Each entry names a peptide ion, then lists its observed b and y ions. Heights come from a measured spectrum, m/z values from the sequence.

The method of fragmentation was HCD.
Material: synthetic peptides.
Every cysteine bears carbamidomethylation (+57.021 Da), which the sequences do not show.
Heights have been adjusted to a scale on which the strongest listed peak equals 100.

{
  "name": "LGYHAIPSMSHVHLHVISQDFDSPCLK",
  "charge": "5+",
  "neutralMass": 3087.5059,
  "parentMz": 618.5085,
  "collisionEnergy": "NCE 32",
  "mz_array": [147.113, 171.113, 259.144, 260.197, 271.640, 302.660, 328.182, 420.224, 420.228, 433.707, 471.235, 517.280, 542.272, 560.952, 593.975, 597.790, 599.298, 604.312, 631.670, 647.324, 655.356, 660.681, 715.854, 719.339, 741.709, 772.396, 829.074, 839.441, 840.925, 866.408, 890.459, 947.001, 981.474, 990.517, 1057.514, 1293.641, 1309.646],
  "intensity_array": [24, 8, 23, 15, 3, 11, 1, 21, 21, 3, 17, 100, 41, 47, 40, 16, 4, 82, 19, 9, 59, 17, 12, 94, 64, 23, 7, 7, 29, 12, 22, 12, 8, 3, 5, 3, 3],
  "ann": ["y_1", "b_2", "y_4(2+)", "y_2", "b_5(2+)", "y_5(2+)", "b_6(2+)", "b_8(2+)", "y_3", "y_7(2+)", "b_4", "y_4", "b_5", "b_15(3+)", "b_16(3+)", "b_11(2+)", "y_15(3+)", "y_5", "b_17(3+)", "b_12(2+)", "b_6", "b_18(3+)", "b_13(2+)", "y_6", "b_20(3+)", "b_14(2+)", "b_22(3+)", "b_8", "b_15(2+)", "y_7", "b_16(2+)", "b_17(2+)", "b_26(3+)", "b_18(2+)", "b_10", "b_12", "y_23(2+)"]
}

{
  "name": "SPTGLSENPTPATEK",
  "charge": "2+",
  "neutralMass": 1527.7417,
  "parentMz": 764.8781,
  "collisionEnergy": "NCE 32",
  "mz_array": [147.113, 185.092, 286.140, 343.161, 377.203, 456.245, 545.293, 672.320, 721.362, 743.393, 786.363, 857.436, 986.479, 1073.511, 1243.616],
  "intensity_array": [35, 42, 14, 32, 21, 34, 100, 15, 15, 67, 18, 90, 15, 67, 36],
  "ann": ["y_1", "b_2", "b_3", "b_4", "y_3", "b_5", "y_5", "b_7", "y_14(2+)", "y_7", "b_8", "y_8", "y_9", "y_10", "y_12"]
}

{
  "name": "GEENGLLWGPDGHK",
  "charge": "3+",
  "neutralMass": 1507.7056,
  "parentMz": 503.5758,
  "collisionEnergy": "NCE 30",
  "mz_array": [147.113, 187.071, 277.140, 284.172, 305.651, 316.114, 341.193, 398.690, 430.157, 455.233, 456.220, 487.178, 511.775, 540.285, 553.273, 597.307, 600.262, 610.294, 661.828, 713.346, 796.374, 909.458, 1022.542, 1079.563],
  "intensity_array": [8, 45, 9, 3, 12, 3, 15, 16, 1, 15, 5, 3, 1, 11, 28, 9, 2, 100, 12, 4, 77, 32, 3, 5],
  "ann": ["y_1", "b_2", "y_5(2+)", "y_2", "y_6(2+)", "b_3", "y_3", "y_7(2+)", "b_4", "y_8(2+)", "y_4", "b_5", "y_9(2+)", "y_10(2+)", "y_5", "y_11(2+)", "b_6", "y_6", "y_12(2+)", "b_7", "y_7", "y_8", "y_9", "y_10"]
}

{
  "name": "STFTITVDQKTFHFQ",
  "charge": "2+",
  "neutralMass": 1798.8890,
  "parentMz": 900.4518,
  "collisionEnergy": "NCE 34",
  "mz_array": [147.076, 189.087, 294.145, 336.155, 431.204, 437.203, 468.240, 525.754, 550.287, 575.288, 578.272, 625.812, 651.335, 679.320, 682.354, 807.415, 935.473, 1050.500, 1149.569, 1250.616, 1363.700, 1464.748, 1611.817],
  "intensity_array": [26, 37, 33, 17, 70, 57, 4, 6, 7, 4, 30, 16, 7, 39, 5, 23, 24, 55, 34, 100, 21, 17, 5],
  "ann": ["y_1", "b_2", "y_2", "b_3", "y_3", "b_4", "y_7(2+)", "y_8(2+)", "b_5", "y_9(2+)", "y_4", "y_10(2+)", "b_6", "y_5", "y_11(2+)", "y_6", "y_7", "y_8", "y_9", "y_10", "y_11", "y_12", "y_13"]
}

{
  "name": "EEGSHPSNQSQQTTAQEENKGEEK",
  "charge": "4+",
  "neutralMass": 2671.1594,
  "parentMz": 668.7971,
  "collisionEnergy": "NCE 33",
  "mz_array": [147.113, 203.103, 259.092, 276.155, 405.198, 462.219, 483.699, 527.215, 540.205, 545.754, 581.273, 590.314, 631.797, 655.274, 682.320, 704.357, 711.661, 746.350, 799.678, 805.365, 810.379, 833.400, 838.333, 853.895, 917.924, 962.443, 966.391, 1053.423, 1066.988, 1090.501, 1161.538, 1181.482, 1262.586, 1363.634],
  "intensity_array": [14, 4, 8, 23, 3, 22, 8, 5, 9, 17, 40, 5, 58, 4, 100, 12, 5, 81, 8, 17, 24, 18, 16, 35, 4, 29, 8, 7, 9, 17, 19, 4, 12, 9],
  "ann": ["y_1", "y_3(2+)", "b_2", "y_2", "y_3", "y_4", "b_9(2+)", "b_10(2+)", "b_5", "y_9(2+)", "y_10(2+)", "y_5", "y_11(2+)", "b_12(2+)", "y_12(2+)", "y_6", "y_19(3+)", "y_13(2+)", "b_22(3+)", "y_22(3+)", "y_14(2+)", "y_7", "b_8", "y_15(2+)", "y_16(2+)", "y_8", "b_9", "b_10", "y_19(2+)", "y_9", "y_10", "b_11", "y_11", "y_12"]
}

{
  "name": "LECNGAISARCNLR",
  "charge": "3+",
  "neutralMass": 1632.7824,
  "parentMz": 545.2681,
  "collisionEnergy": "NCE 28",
  "mz_array": [175.119, 243.134, 395.211, 403.165, 438.727, 495.269, 530.788, 536.764, 559.298, 562.277, 616.320, 645.266, 696.335, 718.378, 760.856],
  "intensity_array": [2, 14, 1, 3, 4, 5, 4, 8, 15, 1, 24, 1, 100, 1, 30],
  "ann": ["y_1", "b_2", "y_6(2+)", "b_3", "y_7(2+)", "y_8(2+)", "y_9(2+)", "b_10(2+)", "y_10(2+)", "y_4", "y_11(2+)", "b_6", "y_12(2+)", "y_5", "y_13(2+)"]
}

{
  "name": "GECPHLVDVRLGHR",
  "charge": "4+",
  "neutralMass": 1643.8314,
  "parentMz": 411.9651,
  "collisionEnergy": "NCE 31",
  "mz_array": [175.119, 187.071, 246.489, 312.178, 319.696, 347.102, 369.230, 401.235, 426.744, 433.586, 476.278, 482.283, 486.930, 532.820, 581.214, 601.349, 649.876, 737.453, 951.548],
  "intensity_array": [11, 6, 1, 1, 1, 1, 100, 14, 5, 7, 8, 4, 3, 19, 1, 15, 5, 1, 1],
  "ann": ["y_1", "b_2", "y_6(3+)", "y_2", "y_5(2+)", "b_3", "y_6(2+)", "y_10(3+)", "y_7(2+)", "y_11(3+)", "y_8(2+)", "y_4", "y_12(3+)", "y_9(2+)", "b_5", "y_10(2+)", "y_11(2+)", "y_6", "y_8"]
}

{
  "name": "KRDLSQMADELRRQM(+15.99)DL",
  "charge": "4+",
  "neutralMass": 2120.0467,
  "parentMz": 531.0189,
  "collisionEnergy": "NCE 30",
  "mz_array": [132.102, 200.619, 247.129, 257.161, 285.203, 300.677, 364.706, 394.164, 400.230, 417.716, 430.226, 465.224, 465.745, 474.258, 507.910, 513.314, 523.258, 538.779, 587.780, 596.293, 625.649, 631.812, 644.322, 664.991, 697.332, 728.405, 761.361, 804.877, 859.445, 930.483],
  "intensity_array": [11, 4, 2, 5, 1, 11, 14, 1, 13, 3, 9, 3, 5, 35, 2, 7, 20, 24, 11, 29, 2, 100, 2, 4, 87, 10, 17, 6, 1, 1],
  "ann": ["y_1", "b_3(2+)", "y_2", "b_4(2+)", "b_2", "b_5(2+)", "b_6(2+)", "y_3", "b_3", "y_6(2+)", "b_7(2+)", "y_11(3+)", "b_8(2+)", "y_7(2+)", "y_12(3+)", "b_4", "b_9(2+)", "y_8(2+)", "b_10(2+)", "y_9(2+)", "b_15(3+)", "y_10(2+)", "b_11(2+)", "y_16(3+)", "y_11(2+)", "b_6", "y_12(2+)", "y_13(2+)", "b_7", "b_8"]
}

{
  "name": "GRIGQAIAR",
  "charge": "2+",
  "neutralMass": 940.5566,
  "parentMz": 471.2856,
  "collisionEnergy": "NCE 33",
  "mz_array": [175.119, 214.130, 246.156, 292.169, 359.240, 384.230, 384.235, 430.277, 442.775, 512.294, 558.336, 583.331, 615.357, 696.415, 728.441, 767.452],
  "intensity_array": [97, 30, 18, 5, 12, 5, 5, 23, 8, 13, 16, 69, 100, 43, 84, 44],
  "ann": ["y_1", "b_2", "y_2", "b_6(2+)", "y_3", "b_8(2+)", "b_4", "y_4", "y_8(2+)", "b_5", "y_5", "b_6", "y_6", "b_7", "y_7", "b_8"]
}